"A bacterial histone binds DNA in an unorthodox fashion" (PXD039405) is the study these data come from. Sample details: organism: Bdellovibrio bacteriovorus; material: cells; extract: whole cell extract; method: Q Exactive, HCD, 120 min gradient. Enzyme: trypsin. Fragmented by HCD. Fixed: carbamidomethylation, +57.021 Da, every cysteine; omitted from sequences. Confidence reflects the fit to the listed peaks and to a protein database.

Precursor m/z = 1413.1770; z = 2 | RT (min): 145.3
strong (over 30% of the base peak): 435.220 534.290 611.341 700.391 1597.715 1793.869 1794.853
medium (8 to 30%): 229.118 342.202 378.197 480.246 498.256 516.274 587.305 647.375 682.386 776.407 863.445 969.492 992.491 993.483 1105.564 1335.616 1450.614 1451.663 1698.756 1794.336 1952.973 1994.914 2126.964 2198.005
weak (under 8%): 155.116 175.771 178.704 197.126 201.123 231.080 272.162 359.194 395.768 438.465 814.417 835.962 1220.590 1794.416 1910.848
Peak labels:
378.20 → y4
435.22 → y5
534.29 → y6
647.38 → y7
776.41 → y8
863.45 → y9
992.49 → y10
1105.56 → y11
1220.59 → y12
1335.62 → y13
1597.72 → y15
1793.87 → y17
1994.91 → y19
229.12 → b2
342.20 → b3
516.27 → b5
700.39 → b7
498.26 → b5-H2O
611.34 → b6-H2O
682.39 → b7-H2O
201.12 → a2
197.13 → int(PV)
272.16 → int(SLA)
359.19 → int(SSLA)
Call: DLISSLAMSNPVFDDDIESEIVGGSSK
Certainty: confident, 99%
Alternative assignments: nothing close
Mods: none | Formula: C120H193N29O47S | Calculated mass: 2824.3324 Da | Mass error: +2.5 ppm | Share of listed intensity explained: 63% | Bond coverage: 17 of 26 | Source protein: Two-component system response regulator (B9G79_11315, A0A1Z3N9F3) | Position in protein: 128-154 | Precursor neutral mass: 2824.339 Da | Residues the ladder does not order: D1-L2, L6-A7, S9-N10, P11-V12, F13-D14, G24-K27